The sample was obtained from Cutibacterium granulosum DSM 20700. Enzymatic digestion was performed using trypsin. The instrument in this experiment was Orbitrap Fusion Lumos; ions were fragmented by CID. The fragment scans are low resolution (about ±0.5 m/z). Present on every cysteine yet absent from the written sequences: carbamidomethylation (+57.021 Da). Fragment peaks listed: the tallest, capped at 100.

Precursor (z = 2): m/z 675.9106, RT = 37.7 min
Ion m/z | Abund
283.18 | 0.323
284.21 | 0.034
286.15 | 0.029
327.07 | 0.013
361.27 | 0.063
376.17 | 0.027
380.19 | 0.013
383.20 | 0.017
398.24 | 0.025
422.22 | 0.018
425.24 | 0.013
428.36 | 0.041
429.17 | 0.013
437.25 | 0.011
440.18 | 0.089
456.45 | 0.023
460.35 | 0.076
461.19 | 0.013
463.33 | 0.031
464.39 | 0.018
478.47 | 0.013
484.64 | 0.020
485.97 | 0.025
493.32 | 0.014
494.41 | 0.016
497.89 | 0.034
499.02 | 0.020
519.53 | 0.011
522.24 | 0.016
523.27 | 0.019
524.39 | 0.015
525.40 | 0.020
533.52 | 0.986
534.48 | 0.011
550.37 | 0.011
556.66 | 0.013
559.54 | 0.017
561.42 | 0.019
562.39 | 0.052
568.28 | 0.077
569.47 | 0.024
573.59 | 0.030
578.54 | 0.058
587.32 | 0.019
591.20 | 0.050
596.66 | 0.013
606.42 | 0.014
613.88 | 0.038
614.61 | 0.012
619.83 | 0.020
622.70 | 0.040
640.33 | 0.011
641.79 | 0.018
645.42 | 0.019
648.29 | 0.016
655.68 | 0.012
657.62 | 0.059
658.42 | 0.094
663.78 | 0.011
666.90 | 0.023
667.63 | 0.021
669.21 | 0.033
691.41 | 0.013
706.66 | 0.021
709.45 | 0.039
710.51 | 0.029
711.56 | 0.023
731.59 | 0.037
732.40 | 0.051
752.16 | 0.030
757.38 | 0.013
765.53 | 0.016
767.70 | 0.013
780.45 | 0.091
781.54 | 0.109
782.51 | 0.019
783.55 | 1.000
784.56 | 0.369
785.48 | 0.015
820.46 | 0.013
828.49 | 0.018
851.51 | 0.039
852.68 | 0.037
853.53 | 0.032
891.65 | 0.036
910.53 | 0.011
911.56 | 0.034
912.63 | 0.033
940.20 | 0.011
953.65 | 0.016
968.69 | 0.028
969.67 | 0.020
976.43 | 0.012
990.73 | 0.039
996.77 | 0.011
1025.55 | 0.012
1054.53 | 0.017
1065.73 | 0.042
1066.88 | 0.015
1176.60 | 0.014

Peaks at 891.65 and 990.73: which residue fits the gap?
The residue mass of valine (V) is 99.07, which matches the gap of 99.08.

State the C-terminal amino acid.
It is arginine (R).

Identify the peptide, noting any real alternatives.
LGDPGKPLLVSVR
Estimated probability: 99%

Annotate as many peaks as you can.
b3	286.15
y3	361.27
b5	440.18
y8²⁺	456.45
y4	460.35
y4+i	461.19
y10²⁺	533.52
b6	568.28
b6+i	569.47
prec-H2O²⁺	666.90
y7	783.55
y7+i	784.56
b9	891.65
y8	911.56
y9	968.69
y9+i	969.67
b10	990.73
y10	1065.73
y10+i	1066.88

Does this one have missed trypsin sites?
Missed cleavages: none.

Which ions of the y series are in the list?
y3, y4, y7, y8, y9 and y10.